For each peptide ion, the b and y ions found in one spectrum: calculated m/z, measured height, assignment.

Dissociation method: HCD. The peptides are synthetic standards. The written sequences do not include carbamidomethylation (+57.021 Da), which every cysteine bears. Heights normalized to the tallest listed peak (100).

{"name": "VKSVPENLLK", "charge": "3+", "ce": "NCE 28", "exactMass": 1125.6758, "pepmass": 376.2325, "MZ": [147.113, 228.171, 244.166, 256.166, 260.197, 315.203, 357.213, 373.281, 414.271, 487.324, 511.324, 514.311, 616.366, 640.366, 713.419, 754.409, 867.493, 899.520], "abundance": [100, 17, 5, 6, 67, 31, 55, 30, 44, 62, 6, 9, 45, 8, 42, 10, 5, 5], "ion": ["y1", "b2", "y4++", "b5++", "y2", "b3", "y6++", "y3", "b4", "y4", "b5", "y9++", "y5", "b6", "y6", "b7", "b8", "y8"]}

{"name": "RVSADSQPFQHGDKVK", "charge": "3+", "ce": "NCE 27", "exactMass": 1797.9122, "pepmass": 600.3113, "MZ": [147.113, 528.285, 529.273, 546.325, 635.831, 683.383, 713.329, 744.363, 777.376, 826.911, 1055.563], "abundance": [33, 83, 50, 17, 33, 33, 33, 100, 33, 50, 50], "ion": ["y1", "y9++", "b5", "y5", "y11++", "y6", "b13++", "b7", "b14++", "b15++", "y9"]}

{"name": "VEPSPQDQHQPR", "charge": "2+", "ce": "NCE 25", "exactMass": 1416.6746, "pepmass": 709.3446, "MZ": [229.118, 272.172, 400.230, 503.247, 595.289, 659.810, 665.348, 1005.486, 1146.517, 1189.571], "abundance": [5, 4, 1, 13, 100, 3, 3, 5, 3, 8], "ion": ["b2", "y2", "y3", "y8++", "y10++", "y11++", "y5", "y8", "b10", "y10"]}

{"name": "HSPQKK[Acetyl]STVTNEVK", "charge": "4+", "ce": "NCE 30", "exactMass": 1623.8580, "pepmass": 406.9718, "MZ": [147.113, 225.098, 246.181, 250.142, 279.152, 295.661, 374.709, 375.224, 379.540, 418.225, 450.210, 468.749, 489.267, 518.283, 578.305, 590.314, 689.383], "abundance": [31, 66, 40, 1, 1, 5, 26, 19, 8, 12, 19, 23, 53, 4, 7, 100, 8], "ion": ["y1", "b2", "y2", "b6+++", "b7+++", "y5++", "b6++", "y3", "b10+++", "b7++", "b4", "b8++", "y4", "b9++", "b5", "y5", "y6"]}

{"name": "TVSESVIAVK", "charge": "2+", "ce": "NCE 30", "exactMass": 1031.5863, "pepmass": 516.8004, "MZ": [147.113, 201.123, 246.181, 288.155, 317.218, 430.302, 529.371, 616.403, 745.445, 832.477, 931.546], "abundance": [7, 37, 3, 3, 10, 6, 2, 13, 7, 100, 2], "ion": ["y1", "b2", "y2", "b3", "y3", "y4", "y5", "y6", "y7", "y8", "y9"]}